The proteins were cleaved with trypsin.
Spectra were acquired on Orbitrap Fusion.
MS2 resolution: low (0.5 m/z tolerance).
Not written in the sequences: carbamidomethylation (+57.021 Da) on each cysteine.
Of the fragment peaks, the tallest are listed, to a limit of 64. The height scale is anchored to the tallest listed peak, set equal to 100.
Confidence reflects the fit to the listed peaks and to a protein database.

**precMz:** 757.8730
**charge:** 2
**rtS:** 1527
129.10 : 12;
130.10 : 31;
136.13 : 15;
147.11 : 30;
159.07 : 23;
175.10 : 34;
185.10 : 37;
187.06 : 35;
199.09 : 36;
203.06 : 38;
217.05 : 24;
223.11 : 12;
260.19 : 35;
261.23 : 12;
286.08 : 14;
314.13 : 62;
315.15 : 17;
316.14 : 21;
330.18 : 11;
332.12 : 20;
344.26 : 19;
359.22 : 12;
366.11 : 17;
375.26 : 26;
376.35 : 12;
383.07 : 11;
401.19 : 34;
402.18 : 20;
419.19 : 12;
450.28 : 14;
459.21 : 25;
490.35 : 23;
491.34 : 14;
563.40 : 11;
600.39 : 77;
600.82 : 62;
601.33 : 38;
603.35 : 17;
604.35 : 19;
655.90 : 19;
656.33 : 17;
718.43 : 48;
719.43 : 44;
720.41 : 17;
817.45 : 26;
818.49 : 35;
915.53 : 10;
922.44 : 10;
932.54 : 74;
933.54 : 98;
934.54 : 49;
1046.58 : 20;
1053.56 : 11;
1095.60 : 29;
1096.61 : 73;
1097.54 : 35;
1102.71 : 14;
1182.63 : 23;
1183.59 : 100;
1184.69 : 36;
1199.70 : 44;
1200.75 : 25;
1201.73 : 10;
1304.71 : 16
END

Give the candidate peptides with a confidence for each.
1) DAEPGMTHIITAMK | firm, 99%

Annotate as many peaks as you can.
129.10: y1-H2O, 147.11: y1, 159.07: a2, 187.06: b2, 260.19: y2-H2O, 316.14: b3, 332.12: y3-NH3, 450.28: y4, 563.40: y5, 600.39: y11 2+, 1102.71: y10, 1182.63: y11-NH3, 1199.70: y11, 1200.75: y11 M+1